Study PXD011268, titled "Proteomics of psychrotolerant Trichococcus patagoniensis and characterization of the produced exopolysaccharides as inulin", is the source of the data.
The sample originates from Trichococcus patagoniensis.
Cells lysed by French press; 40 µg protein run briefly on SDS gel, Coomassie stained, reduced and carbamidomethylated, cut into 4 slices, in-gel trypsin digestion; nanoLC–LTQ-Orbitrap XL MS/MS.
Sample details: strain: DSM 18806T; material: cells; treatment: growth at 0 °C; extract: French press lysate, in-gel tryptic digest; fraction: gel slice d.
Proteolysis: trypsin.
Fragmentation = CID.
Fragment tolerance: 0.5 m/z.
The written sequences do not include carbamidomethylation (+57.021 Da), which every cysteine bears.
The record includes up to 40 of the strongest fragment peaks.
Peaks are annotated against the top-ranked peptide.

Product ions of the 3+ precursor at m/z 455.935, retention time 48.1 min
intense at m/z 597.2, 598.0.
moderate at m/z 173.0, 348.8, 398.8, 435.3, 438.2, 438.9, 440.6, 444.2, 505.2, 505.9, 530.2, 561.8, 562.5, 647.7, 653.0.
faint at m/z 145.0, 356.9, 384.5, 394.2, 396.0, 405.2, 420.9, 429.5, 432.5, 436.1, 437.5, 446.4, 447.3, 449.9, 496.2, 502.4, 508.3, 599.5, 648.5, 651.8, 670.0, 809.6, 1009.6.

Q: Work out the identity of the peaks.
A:
173.0	b2
348.8	y6^2
398.8	y11^3
405.2	y7^2
505.2	y9^2
561.8	y10^2
597.2	y11^2
809.6	y7
1009.6	y9

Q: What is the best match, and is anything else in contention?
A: ATAIEALLTHLGR 0.99

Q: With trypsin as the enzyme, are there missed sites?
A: The peptide contains none.